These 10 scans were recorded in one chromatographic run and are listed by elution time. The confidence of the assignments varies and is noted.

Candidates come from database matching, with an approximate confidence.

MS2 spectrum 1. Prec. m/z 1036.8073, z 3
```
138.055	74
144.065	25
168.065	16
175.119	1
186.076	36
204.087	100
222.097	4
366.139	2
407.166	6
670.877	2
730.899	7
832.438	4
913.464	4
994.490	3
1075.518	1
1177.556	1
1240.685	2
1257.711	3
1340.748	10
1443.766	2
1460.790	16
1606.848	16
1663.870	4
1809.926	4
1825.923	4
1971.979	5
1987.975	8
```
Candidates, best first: no reliable match

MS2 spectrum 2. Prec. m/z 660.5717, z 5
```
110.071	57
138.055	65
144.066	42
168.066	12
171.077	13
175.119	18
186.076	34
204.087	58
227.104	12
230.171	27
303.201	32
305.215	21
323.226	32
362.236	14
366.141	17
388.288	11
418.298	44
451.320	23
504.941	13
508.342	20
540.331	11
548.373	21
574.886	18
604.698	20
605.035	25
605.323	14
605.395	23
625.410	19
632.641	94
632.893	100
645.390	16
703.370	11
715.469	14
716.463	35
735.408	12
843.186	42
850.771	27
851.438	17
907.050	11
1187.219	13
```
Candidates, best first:
1) (tmtpro)-IPLSPEVTHTK(tmtpro)PAPK(tmtpro) and O-linked sugar of composition HexNAc3Hex1 (+771.291 Da), position not fixed by the fragments - probable
Annotated peaks:
imm H: 110.07
HexNAc fragment: 138.06
HexNAc fragment: 144.07
HexNAc-2H2O: 168.07
HexNAc-H2O: 186.08
HexNAc: 204.09
PE internal: 227.10
intact tag: 305.22
HexHexNAc: 366.14
b1: 418.30
y1: 451.32
y2: 548.37
y5^2: 574.89
b11^3: 604.70
y11^3: 605.04
y6^2: 625.41
Y0^4: 632.64
Y0^4+i: 632.89
b4: 715.47
y4: 716.46
Y0^3: 843.19
y11^2: 907.05

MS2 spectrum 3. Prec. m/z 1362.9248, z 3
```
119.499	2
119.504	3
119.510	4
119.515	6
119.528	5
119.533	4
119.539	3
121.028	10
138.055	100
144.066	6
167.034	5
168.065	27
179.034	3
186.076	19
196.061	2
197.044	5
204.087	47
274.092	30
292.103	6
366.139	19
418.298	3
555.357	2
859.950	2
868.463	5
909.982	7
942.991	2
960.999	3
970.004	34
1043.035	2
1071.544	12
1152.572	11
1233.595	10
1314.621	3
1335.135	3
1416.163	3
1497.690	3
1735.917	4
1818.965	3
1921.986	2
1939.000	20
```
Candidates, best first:
1) (tmtpro)-IHQN(HexNAc4Hex5Fuc1NeuAc2)ITYQVC(cam)R - probable
PTMs: a TMTpro tag on the N-terminus, an N-glycan of composition HexNAc4Hex5Fuc1NeuAc2 on N4 and carbamidomethylation on C10
Molecular formula: C159[13C]7H269N27[15N]2O86S
Precursor error: +1.5 ppm
Annotated peaks:
HexNAc fragment: 138.06
HexNAc fragment: 144.07
HexNAc-2H2O: 168.07
HexNAc-H2O: 186.08
HexNAc: 204.09
NeuAc-H2O: 274.09
NeuAc: 292.10
HexHexNAc: 366.14
b1: 418.30
b2: 555.36
Y0^2: 868.46
Y1^2: 970.00
Y1+Fuc^2: 1043.04
Y2^2: 1071.54
Y3^2: 1152.57
Y4^2: 1233.60
Y5^2: 1314.62
Y0: 1735.92
Y1: 1939.00

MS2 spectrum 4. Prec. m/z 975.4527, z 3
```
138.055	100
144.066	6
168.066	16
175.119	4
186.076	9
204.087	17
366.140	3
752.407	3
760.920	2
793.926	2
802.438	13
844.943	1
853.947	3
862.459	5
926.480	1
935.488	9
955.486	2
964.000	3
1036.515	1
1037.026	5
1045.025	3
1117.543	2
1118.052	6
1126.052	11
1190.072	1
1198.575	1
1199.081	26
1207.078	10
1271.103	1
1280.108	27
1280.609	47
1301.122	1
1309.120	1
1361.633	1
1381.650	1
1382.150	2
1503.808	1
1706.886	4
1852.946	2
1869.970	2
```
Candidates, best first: no reliable match

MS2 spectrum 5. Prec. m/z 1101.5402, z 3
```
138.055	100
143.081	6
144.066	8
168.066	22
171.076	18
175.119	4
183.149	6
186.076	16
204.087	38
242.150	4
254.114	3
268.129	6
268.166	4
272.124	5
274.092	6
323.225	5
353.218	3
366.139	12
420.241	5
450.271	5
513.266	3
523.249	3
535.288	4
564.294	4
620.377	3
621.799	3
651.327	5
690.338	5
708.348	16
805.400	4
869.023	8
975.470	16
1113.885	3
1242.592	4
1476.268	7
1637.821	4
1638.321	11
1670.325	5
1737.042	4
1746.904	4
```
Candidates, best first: unidentified

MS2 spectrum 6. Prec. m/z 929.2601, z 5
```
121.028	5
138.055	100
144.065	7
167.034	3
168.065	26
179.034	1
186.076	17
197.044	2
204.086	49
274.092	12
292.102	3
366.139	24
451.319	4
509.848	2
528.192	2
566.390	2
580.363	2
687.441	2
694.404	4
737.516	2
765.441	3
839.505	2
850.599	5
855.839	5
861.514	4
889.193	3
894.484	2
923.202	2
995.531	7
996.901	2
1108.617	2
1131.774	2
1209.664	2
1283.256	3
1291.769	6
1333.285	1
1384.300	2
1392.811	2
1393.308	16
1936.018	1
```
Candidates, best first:
1) (tmtpro)-K(tmtpro)IPAINQTITEANEK(tmtpro) carrying about 2060 Da of N-glycan of unsettled composition - probable
Annotated peaks:
HexNAc fragment: 138.06
HexNAc fragment: 144.07
HexNAc-2H2O: 168.07
HexNAc-H2O: 186.08
HexNAc: 204.09
NeuAc-H2O: 274.09
NeuAc: 292.10
HexHexNAc: 366.14
y1: 451.32
b4^2: 509.85
Hex2HexNAc: 528.19
b5^2: 566.39
y2: 580.36
b7^2: 687.44
y3: 694.40
b1: 737.52
y4: 765.44
b2: 850.60
Y0^3: 861.51
y5: 894.48
y6: 995.53
Y2^3: 996.90
y7: 1108.62
b5: 1131.77
y8: 1209.66
Y0^2: 1291.77
Y1^2: 1393.31

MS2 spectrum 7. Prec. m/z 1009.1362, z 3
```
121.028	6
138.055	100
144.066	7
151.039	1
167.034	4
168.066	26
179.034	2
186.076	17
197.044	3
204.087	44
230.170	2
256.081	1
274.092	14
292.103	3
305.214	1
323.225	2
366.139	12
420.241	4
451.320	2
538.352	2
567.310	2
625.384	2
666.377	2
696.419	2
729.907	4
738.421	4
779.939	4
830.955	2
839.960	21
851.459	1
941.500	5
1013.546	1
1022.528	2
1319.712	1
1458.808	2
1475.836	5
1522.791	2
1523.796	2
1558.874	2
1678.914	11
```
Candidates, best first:
1) (tmtpro)-DFVN(HexNAc3Hex4NeuAc1)ASSK(tmtpro) picked at isotope +1 - probable
PTMs: a TMTpro tag on the N-terminus, an N-glycan of composition HexNAc3Hex4NeuAc1 on N4 and a TMTpro tag on K8
Molecular formula: C112[13C]14H204N16[15N]4O63
Annotated peaks:
HexNAc fragment: 138.06
HexNAc fragment: 144.07
HexNAc-2H2O: 168.07
HexNAc-H2O: 186.08
HexNAc: 204.09
NeuAc-H2O: 274.09
NeuAc: 292.10
intact tag: 305.21
HexHexNAc: 366.14
b1: 420.24
y1: 451.32
y2: 538.35
b2: 567.31
y3: 625.38
b3: 666.38
y4: 696.42
Y0^2: 738.42
Y1^2: 839.96
b5: 851.46
Y2^2: 941.50
Y3^2: 1022.53
Y0: 1475.84
Y1: 1678.91

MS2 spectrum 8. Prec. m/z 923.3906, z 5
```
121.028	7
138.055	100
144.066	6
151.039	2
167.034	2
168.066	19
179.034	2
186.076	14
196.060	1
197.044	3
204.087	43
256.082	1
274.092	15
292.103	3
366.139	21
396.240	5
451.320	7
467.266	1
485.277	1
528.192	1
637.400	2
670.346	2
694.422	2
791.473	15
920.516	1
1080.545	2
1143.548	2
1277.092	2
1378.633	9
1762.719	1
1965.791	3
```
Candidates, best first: none found

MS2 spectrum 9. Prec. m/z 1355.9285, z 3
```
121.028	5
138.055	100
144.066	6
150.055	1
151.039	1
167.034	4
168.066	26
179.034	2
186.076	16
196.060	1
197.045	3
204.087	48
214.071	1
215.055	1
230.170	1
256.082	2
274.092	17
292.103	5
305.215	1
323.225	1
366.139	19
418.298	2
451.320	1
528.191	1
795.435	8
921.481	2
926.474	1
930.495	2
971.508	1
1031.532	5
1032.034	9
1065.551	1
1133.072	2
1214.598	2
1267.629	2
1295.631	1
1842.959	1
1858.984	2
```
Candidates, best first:
1) (tmtpro)-LGN(HexNAc4Hex5NeuAc2)WSAMPSC(cam)K(tmtpro) picked at isotope +2 - probable
PTMs: a TMTpro tag on the N-terminus, an N-glycan of composition HexNAc4Hex5NeuAc2 on N3, carbamidomethylation on C10 and a TMTpro tag on K11
Molecular formula: C153[13C]14H269N23[15N]4O83S2
Annotated peaks:
HexNAc fragment: 138.06
HexNAc fragment: 144.07
HexNAc-2H2O: 168.07
HexNAc-H2O: 186.08
HexNAc: 204.09
NeuAc-H2O: 274.09
NeuAc: 292.10
intact tag: 305.22
HexHexNAc: 366.14
b1: 418.30
y1: 451.32
Hex2HexNAc: 528.19
y4: 795.44
y5: 926.47
Y1^2: 1031.53
Y1^2+i: 1032.03
Y2^2: 1133.07
Y0: 1858.98

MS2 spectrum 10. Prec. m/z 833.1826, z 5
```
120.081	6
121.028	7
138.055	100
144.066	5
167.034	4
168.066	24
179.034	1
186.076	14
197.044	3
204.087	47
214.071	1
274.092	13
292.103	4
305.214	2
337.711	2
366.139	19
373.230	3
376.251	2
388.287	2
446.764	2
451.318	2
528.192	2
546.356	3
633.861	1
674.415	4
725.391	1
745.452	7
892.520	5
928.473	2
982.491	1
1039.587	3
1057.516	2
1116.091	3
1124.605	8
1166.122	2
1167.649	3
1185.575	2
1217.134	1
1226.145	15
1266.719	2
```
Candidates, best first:
1) (tmtpro)-AGLQAFFQVQEC(cam)N(HexNAc4Hex5NeuAc1)K(tmtpro) - probable
PTMs: a TMTpro tag on the N-terminus, carbamidomethylation on C12, an N-glycan of composition HexNAc4Hex5NeuAc1 on N13 and a TMTpro tag on K14
Molecular formula: C161[13C]14H279N27[15N]4O81S
Precursor error: +0.7 ppm
Annotated peaks:
imm F: 120.08
HexNAc fragment: 138.06
HexNAc fragment: 144.07
HexNAc-2H2O: 168.07
HexNAc-H2O: 186.08
HexNAc: 204.09
NeuAc-H2O: 274.09
NeuAc: 292.10
intact tag: 305.21
HexHexNAc: 366.14
b1: 376.25
y1: 451.32
Hex2HexNAc: 528.19
b3: 546.36
b4: 674.42
y3: 725.39
b5: 745.45
b6: 892.52
y13-17^2: 928.47
y5: 982.49
b7: 1039.59
Y0^2: 1124.61
b8: 1167.65
Y1^2: 1226.15
b9: 1266.72

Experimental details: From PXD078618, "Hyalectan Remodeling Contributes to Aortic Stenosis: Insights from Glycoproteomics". This one is from Homo sapiens. The sample: material: aortic valve leaflet; extract: guanidine HCl extract, glycopeptide enriched (HILIC-Z); multiplexed groups: control valve, noncalcified and calcified regions of diseased valve, pooled reference. The protein sample was treated with trypsin for digestion. Note that the data were acquired on Orbitrap Ascend with HCD fragmentation.